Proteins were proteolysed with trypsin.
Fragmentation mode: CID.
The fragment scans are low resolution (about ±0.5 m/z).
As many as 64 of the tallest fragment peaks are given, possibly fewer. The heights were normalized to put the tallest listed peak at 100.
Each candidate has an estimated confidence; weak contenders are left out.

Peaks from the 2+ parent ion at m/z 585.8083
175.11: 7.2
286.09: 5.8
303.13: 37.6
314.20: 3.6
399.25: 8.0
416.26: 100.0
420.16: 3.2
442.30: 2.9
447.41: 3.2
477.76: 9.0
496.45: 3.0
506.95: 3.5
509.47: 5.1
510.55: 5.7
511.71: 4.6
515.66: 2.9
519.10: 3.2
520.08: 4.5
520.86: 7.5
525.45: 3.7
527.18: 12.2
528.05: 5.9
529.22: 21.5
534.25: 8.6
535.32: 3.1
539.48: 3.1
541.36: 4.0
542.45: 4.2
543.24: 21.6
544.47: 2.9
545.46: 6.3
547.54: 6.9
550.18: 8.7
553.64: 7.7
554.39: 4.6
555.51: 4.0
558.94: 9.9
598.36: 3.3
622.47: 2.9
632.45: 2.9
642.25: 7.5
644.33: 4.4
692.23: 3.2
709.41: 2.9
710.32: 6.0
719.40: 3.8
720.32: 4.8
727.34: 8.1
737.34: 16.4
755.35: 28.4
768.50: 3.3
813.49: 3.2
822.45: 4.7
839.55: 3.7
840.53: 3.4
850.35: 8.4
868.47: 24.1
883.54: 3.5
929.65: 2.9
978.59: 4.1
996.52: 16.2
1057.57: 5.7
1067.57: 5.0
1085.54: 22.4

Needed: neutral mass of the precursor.
With 1.00728 as the proton mass, (m/z − 1.00728) × 2 = 1169.602 Da.

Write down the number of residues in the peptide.
10 amino acid residues.

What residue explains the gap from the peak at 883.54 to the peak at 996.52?
The peaks are 112.98 apart, matching leucine or isoleucine (L/I) with residue mass 113.08.

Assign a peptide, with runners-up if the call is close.
DSQVPVEQLR
Certainty: near certain
Other possibilities: none close

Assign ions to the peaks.
y3 +QLR (416.26), y5 +VE (644.33), b5 (527.18), b7 +VE (755.35), b8 +Q (883.54), b9 +L (996.52), y3-NH3 (399.25), y7-H2O (822.45), b7-H2O (737.34), a3 (303.13), a7 (727.34)

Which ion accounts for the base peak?
It is y3 at m/z 416.26: the last 3 residues (QLR), charge 1+.

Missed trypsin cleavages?
The peptide contains none.

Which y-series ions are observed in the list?
y3 and y5.